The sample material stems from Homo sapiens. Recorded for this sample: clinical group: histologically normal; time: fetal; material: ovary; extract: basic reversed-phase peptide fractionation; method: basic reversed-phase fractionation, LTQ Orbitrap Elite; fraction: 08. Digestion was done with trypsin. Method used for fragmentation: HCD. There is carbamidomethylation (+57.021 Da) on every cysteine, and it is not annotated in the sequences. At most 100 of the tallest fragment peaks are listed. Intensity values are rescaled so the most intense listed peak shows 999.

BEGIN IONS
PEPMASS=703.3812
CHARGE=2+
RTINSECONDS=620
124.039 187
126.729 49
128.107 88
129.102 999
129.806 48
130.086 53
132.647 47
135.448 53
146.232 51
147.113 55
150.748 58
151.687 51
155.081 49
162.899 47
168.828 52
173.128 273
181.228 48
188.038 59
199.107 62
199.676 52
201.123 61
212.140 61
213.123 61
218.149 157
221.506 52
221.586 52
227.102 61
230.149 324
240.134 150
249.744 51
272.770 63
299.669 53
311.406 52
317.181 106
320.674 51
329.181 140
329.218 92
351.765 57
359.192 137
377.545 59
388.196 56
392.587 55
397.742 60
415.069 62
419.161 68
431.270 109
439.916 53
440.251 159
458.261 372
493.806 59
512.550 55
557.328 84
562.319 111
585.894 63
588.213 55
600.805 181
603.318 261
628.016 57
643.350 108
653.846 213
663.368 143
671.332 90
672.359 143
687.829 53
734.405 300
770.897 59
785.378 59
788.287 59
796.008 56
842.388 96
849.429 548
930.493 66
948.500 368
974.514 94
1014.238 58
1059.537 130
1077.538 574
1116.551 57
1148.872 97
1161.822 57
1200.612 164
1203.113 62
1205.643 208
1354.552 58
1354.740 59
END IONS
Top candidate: VTKEVDATSKEAK
Confidence: very strong
Modifications: none
Calculated mass: 1404.7460 Da
Precursor error: +1.3 ppm
Backbone bonds with an ion: 10 of 12
Source protein: Craniofacial development protein 1 (CFDP1, Q9UEE9)
Residues: 178-190
Order taken from the database: S9-E11
Fragment ions: 129.102 y1-H2O, 130.086 y1-NH3, 147.113 y1, 173.128 a2, 201.123 b2, 212.140 internal TK-H2O, 218.149 y2, 230.149 internal TK, 317.181 internal TSK, 329.181 y3-H2O, 329.218 b3, 359.192 y7-NH3++, 440.251 b4-H2O, 458.261 b4, 557.328 b5, 562.319 y5, 603.318 y11++, 653.846 y12++, 663.368 y6, 672.359 b6, 734.405 y7, 849.429 y8, 930.493 y9-H2O, 948.500 y9, 1059.537 y10-H2O, 1077.538 y10, 1205.643 y11